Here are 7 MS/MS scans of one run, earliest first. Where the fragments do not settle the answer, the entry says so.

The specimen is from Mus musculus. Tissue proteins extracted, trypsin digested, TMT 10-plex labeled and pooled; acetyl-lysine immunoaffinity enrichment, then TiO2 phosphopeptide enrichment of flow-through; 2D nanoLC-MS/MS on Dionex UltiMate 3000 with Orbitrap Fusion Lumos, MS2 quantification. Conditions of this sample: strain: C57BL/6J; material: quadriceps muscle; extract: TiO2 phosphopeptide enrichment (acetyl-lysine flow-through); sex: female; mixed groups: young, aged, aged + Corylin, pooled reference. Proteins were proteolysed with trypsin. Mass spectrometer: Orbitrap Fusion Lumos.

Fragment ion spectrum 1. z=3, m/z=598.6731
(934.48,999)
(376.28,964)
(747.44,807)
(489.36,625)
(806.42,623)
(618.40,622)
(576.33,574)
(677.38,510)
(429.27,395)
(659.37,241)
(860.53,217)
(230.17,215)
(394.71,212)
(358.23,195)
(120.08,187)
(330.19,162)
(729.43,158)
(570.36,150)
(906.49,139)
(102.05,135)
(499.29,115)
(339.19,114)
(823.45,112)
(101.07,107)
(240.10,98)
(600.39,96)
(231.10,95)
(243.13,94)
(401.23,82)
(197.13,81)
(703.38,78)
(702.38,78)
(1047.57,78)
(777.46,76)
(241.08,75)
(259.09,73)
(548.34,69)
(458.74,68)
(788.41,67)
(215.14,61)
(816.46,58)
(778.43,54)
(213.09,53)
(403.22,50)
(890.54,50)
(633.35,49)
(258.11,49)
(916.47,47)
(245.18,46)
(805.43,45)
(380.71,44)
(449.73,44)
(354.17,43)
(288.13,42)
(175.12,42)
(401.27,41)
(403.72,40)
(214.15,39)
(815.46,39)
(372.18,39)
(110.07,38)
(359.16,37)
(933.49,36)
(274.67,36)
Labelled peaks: 376.28 -> y1, 489.36 -> y2, 245.18 -> y2++, 618.40 -> y3, 747.44 -> y4, 860.53 -> y5, 358.23 -> b1, 429.27 -> b2, 576.33 -> b3, 677.38 -> b4, 806.42 -> b5, 934.48 -> b6, 1047.57 -> b7, 600.39 -> y3-H2O, 729.43 -> y4-H2O, 659.37 -> b4-H2O, 788.41 -> b5-H2O, 916.47 -> b6-H2O, 401.27 -> a2, 548.34 -> a3, 778.43 -> a5, 906.49 -> a6, 213.09 -> TQ[+0.9840]-H2O internal, 215.14 -> IE-CO internal, 231.10 -> TQ[+0.9840] internal, 241.08 -> EE-H2O internal, 243.13 -> IE internal, 258.11 -> Q[+0.9840]Q internal, 259.09 -> EE internal, 354.17 -> IEE-H2O internal, 359.16 -> TQ[+0.9840]Q internal, 372.18 -> IEE internal, 101.07 -> Imm-Q, 102.05 -> Imm-E, 120.08 -> Imm-F, 230.17 -> cleaved tag
Sequence: [+229.1629]-QAFTQ[+0.9840]QIEELK[+229.1629]
Assignment confidence: probable, 90%
Alternatives: [+229.1629]-QAFTQQ[+0.9840]IEELK[+229.1629] (unlikely, 5%)
The doubt is over which residue is modified.
Chemical formula: C75[13C]8H134N16[15N]2O25; Monoisotopic mass: 1792.9977 Da; Cleavages seen: 10 of 10

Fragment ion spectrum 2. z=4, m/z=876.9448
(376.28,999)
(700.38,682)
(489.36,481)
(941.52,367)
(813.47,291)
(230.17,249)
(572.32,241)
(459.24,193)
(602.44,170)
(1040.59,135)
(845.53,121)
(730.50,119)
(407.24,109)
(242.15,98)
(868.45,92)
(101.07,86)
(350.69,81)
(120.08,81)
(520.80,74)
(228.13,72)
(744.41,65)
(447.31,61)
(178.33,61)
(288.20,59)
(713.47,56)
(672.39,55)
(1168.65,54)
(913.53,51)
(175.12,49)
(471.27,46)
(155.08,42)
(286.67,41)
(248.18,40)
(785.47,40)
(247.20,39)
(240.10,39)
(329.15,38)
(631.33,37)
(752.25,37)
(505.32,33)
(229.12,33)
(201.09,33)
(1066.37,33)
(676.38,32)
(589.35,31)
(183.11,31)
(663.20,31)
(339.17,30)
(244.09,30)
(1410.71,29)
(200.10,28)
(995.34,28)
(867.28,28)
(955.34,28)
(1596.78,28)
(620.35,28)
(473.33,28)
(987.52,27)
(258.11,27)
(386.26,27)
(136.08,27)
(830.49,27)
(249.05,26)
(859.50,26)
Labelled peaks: 376.28 -> y1, 489.36 -> y2, 602.44 -> y3, 730.50 -> y4, 845.53 -> y5, 459.24 -> b2, 572.32 -> b3, 700.38 -> b4, 813.47 -> b5, 941.52 -> b6, 1040.59 -> b7, 1168.65 -> b8, 713.47 -> y4-NH3, 672.39 -> a4, 785.47 -> a5, 913.53 -> a6, 200.10 -> QA internal, 201.09 -> AE internal, 228.13 -> QV internal, 229.12 -> DL internal, 240.10 -> EQ-H2O internal, 242.15 -> LQ internal, 244.09 -> QD internal, 258.11 -> EQ internal, 329.15 -> QAE internal, 101.07 -> Imm-Q, 230.17 -> cleaved tag
Sequence: [+229.1629]-NDLQLQVQAEQDNLADAEERC[+45.9877]DQLIK[+229.1629] selected as M+1
Assignment confidence: probable, 85%
Alternatives: [+229.1629]-NDLQLQVQAEQDN[+0.9840]LADAEERC[+45.9877]DQLIK[+229.1629] (unlikely, 5%)
A deamidated peptide is hard to tell from a heavier isotope of the unmodified one.
Chemical formula: C140[13C]8H245N39[15N]2O52S2; Monoisotopic mass: 3502.7438 Da; Cleavages seen: 12 of 25; Taxon: Mus musculus

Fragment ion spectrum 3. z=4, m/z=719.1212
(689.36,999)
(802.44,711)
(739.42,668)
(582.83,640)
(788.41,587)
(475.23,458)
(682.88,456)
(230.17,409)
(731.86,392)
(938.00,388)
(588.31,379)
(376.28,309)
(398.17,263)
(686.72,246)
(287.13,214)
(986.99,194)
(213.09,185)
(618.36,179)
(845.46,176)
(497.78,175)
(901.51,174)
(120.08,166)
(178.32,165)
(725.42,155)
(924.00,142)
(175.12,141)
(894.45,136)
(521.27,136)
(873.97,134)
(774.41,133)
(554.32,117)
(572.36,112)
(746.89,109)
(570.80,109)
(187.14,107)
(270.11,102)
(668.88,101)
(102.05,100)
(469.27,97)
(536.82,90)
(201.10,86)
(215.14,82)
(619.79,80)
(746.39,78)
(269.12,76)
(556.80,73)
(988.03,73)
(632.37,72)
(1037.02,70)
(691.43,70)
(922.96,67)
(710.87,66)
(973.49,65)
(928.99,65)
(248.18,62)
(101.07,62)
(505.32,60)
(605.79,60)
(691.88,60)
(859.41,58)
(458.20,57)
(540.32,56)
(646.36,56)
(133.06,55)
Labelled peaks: 175.12 -> y1, 475.23 -> y4, 588.31 -> y5, 689.36 -> y6, 802.44 -> y7, 901.51 -> y8, 646.36 -> b4, 731.86 -> b8++, 788.41 -> b9++, 894.45 -> b11++, 922.96 -> b12++, 986.99 -> b13++, 287.13 -> y2-NH3, 458.20 -> y4-NH3, 536.82 -> b6-H3PO4++, 618.36 -> b7-H3PO4++, 682.88 -> b8-H3PO4++, 739.42 -> b9-H3PO4++, 845.46 -> b11-H3PO4++, 873.97 -> b12-H3PO4++, 938.00 -> b13-H3PO4++, 187.14 -> IT-CO internal, 213.09 -> PD internal, 215.14 -> IT internal, 270.11 -> PDG internal, 398.17 -> PDGQ internal, 101.07 -> Imm-Q, 102.05 -> Imm-E, 230.17 -> cleaved tag
Sequence: [+229.1629]-SSLEK[+229.1629]S[+79.9663]YELPDGQVITIGNER
Assignment confidence: likely, 75%
Alternatives: [+229.1629]-SS[+79.9663]LEK[+229.1629]SYELPDGQVITIGNER (unlikely, 10%); [+229.1629]-S[+79.9663]SLEK[+229.1629]SYELPDGQVITIGNER (unlikely, 10%)
The doubt is over which residue is modified.

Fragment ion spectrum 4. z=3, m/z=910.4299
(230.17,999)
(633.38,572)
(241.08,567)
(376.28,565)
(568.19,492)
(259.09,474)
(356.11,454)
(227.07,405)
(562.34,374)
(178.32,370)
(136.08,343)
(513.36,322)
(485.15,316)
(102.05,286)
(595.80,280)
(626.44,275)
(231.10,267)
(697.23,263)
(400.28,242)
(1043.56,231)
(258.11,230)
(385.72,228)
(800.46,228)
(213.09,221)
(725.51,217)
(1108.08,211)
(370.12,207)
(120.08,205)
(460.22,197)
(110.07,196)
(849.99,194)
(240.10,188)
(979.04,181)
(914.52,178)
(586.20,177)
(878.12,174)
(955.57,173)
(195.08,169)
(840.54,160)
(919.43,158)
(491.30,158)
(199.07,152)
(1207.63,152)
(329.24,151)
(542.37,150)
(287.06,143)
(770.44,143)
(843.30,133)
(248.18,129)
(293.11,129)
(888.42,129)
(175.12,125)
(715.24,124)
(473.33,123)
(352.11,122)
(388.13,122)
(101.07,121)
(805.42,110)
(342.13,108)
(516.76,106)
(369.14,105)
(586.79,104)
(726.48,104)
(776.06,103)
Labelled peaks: 376.28 -> y1, 491.30 -> y2, 562.34 -> y3, 633.38 -> y4, 770.44 -> y5, 385.72 -> y5++, 919.43 -> y6, 460.22 -> y6++, 516.76 -> y7++, 595.80 -> y9++, 329.24 -> b1, 400.28 -> b2, 513.36 -> b3, 626.44 -> b4, 725.51 -> b5, 840.54 -> b6, 955.57 -> b7, 586.79 -> y9-H2O++, 258.11 -> AAD internal, 110.07 -> Imm-H, 230.17 -> cleaved tag
Sequence: [+229.1629]-VAILVDDM[+15.9949]ADTC[+45.9877]GTIC[+45.9877]HAADK[+229.1629] selected as M+1
Assignment confidence: confident, 99%
Chemical formula: C107[13C]8H192N26[15N]2O37S5; Monoisotopic mass: 2727.2816 Da; Cleavages seen: 15 of 20

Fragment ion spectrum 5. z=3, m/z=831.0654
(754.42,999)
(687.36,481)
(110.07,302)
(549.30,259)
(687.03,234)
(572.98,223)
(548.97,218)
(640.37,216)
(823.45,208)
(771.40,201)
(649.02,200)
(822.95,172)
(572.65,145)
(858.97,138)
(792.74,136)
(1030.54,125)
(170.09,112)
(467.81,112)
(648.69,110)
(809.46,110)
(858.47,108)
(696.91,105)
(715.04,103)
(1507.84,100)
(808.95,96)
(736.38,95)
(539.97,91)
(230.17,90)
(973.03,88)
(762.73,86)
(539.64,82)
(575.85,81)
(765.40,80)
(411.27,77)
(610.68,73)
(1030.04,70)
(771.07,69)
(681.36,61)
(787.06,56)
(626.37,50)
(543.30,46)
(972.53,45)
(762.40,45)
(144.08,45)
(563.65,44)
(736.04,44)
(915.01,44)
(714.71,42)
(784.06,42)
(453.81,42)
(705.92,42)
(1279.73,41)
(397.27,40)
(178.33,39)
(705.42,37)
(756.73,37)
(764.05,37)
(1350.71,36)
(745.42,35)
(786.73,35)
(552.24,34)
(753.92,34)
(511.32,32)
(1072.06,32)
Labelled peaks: 411.27 -> b3++, 467.81 -> b4++, 511.32 -> b5++, 575.85 -> b6++, 1279.73 -> b7, 640.37 -> b7++, 696.91 -> b8++, 1507.84 -> b9, 754.42 -> b9++, 822.95 -> b10++, 858.47 -> b11++, 915.01 -> b12++, 745.42 -> b9-H2O++, 110.07 -> Imm-H, 230.17 -> cleaved tag, 823.45 -> b10++ 13C, 858.97 -> b11++ 13C
Sequence: [+229.1629]-YK[+229.1629]AISEELDHALNDM[+15.9949]T[+79.9663]S
Assignment confidence: probable, 90%
Alternatives: [+229.1629]-YK[+229.1629]AISEELDHALNDM[+15.9949]TS[+79.9663] (unlikely, 5%)
The doubt is over which residue is modified.
Chemical formula: C98[13C]8H170N23[15N]2O39PS; Monoisotopic mass: 2490.1755 Da; Cleavages seen: 10 of 16; Taxon: Mus musculus

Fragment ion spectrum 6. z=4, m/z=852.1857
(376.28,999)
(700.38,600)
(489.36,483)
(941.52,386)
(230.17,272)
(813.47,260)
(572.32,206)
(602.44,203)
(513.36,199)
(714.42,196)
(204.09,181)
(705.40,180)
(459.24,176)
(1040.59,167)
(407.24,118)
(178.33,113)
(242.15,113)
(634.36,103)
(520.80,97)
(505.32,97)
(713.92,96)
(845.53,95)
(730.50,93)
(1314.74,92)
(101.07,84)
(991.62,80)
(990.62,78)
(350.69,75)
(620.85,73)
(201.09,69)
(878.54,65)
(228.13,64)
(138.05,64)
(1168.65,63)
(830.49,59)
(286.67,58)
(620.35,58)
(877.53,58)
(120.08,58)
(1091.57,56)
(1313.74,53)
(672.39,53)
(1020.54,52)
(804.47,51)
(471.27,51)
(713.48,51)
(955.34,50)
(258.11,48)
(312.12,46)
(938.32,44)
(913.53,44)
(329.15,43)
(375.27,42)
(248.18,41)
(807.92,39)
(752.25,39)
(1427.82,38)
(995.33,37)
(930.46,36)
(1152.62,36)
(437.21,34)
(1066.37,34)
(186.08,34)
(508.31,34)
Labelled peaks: 376.28 -> y1, 489.36 -> y2, 602.44 -> y3, 730.50 -> y4, 845.53 -> y5, 459.24 -> b2, 572.32 -> b3, 700.38 -> b4, 813.47 -> b5, 941.52 -> b6, 1040.59 -> b7, 1168.65 -> b8, 713.48 -> y4-NH3, 672.39 -> a4, 913.53 -> a6, 201.09 -> AE internal, 228.13 -> QV internal, 242.15 -> LQ internal, 258.11 -> AEG internal, 329.15 -> QAE internal, 101.07 -> Imm-Q, 230.17 -> cleaved tag
Sequence: [+229.1629]-NDLQLQVQAEAEGLADAEERC[+45.9877]DQLIK[+229.1629] selected as M+2
Assignment confidence: probable, 90%
Chemical formula: C137[13C]8H241N37[15N]2O50S2; Monoisotopic mass: 3402.7165 Da; Cleavages seen: 12 of 25; Taxon: Mus musculus

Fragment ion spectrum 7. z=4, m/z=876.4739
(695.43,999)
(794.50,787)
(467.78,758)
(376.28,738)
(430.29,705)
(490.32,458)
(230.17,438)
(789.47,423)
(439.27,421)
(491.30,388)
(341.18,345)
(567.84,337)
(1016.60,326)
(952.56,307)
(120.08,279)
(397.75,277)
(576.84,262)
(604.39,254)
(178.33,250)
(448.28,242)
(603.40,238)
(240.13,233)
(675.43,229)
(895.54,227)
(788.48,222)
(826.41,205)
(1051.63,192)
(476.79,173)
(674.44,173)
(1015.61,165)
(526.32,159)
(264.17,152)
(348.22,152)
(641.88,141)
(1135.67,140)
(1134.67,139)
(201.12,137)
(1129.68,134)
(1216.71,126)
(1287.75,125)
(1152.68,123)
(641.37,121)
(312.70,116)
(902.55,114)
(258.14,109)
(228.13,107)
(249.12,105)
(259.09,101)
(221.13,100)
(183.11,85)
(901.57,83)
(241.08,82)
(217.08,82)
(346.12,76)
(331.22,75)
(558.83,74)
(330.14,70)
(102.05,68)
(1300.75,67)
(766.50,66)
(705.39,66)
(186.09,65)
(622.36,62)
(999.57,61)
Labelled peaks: 376.28 -> y1, 490.32 -> y2, 603.40 -> y3, 674.44 -> y4, 789.47 -> y5, 902.55 -> y6, 1016.60 -> y7, 1129.68 -> y8, 1216.71 -> y9, 1287.75 -> y10, 331.22 -> b1, 430.29 -> b2, 695.43 -> b5, 794.50 -> b6, 895.54 -> b7, 952.56 -> b8, 1051.63 -> b9, 1152.68 -> b10, 999.57 -> y7-NH3, 1134.67 -> b10-H2O, 766.50 -> a6, 183.11 -> VT-H2O internal, 186.09 -> GQ internal, 201.12 -> VT internal, 217.08 -> SE internal, 221.13 -> TF-CO internal, 228.13 -> IN internal, 240.13 -> VTG-H2O internal, 241.08 -> EE-H2O internal, 249.12 -> TF internal, 258.14 -> VTG internal, 259.09 -> EE internal, 330.14 -> SGGQ internal, 346.12 -> SEE internal, 102.05 -> Imm-E, 120.08 -> Imm-F, 230.17 -> cleaved tag, 1135.67 -> b10-H2O 13C
Sequence: [+229.1629]-TVPPAVTGVTFLSGGQSEEEASINLN[+0.9840]AINK[+229.1629]
Assignment confidence: possible, 40%
Alternatives: [+229.1629]-TVPPAVTGVTFLSGGQSEEEASINLNAIN[+0.9840]K[+229.1629] (unlikely, 35%); [+229.1629]-TVPPAVTGVTFLSGGQSEEEASIN[+0.9840]LNAINK[+229.1629] (unlikely, 20%)
The doubt is over which residue is modified.
Taxon: Mus musculus